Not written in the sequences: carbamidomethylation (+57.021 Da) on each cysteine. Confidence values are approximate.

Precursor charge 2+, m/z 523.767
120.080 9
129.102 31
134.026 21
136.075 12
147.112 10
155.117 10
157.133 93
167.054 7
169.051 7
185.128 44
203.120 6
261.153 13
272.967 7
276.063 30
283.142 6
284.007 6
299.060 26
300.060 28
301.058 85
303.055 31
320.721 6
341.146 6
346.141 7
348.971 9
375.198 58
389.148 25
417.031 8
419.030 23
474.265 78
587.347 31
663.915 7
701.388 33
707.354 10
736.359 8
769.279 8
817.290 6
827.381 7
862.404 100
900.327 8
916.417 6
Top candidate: ALCN[+0.9840]IVNNK
Match confidence: 99%
Modifications: deamidation on N4
Elemental formula: C43H75N13O15S
Protein match: Checkpoint protein HUS1 (HUS1, O60921)
Species: Homo sapiens
Precursor neutral mass: 1045.519 Da
Annotation: 129.10 -> y1-H2O, 147.11 -> y1, 157.13 -> a2, 185.13 -> b2, 261.15 -> y2, 276.06 -> internal CN[+0.9840], 375.20 -> y3, 389.15 -> internal LCN[+0.9840], 474.27 -> y4, 587.35 -> y5, 862.40 -> y7

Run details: This sample is of Homo sapiens origin. The digesting enzyme was trypsin. The peptide ions were fragmented by HCD.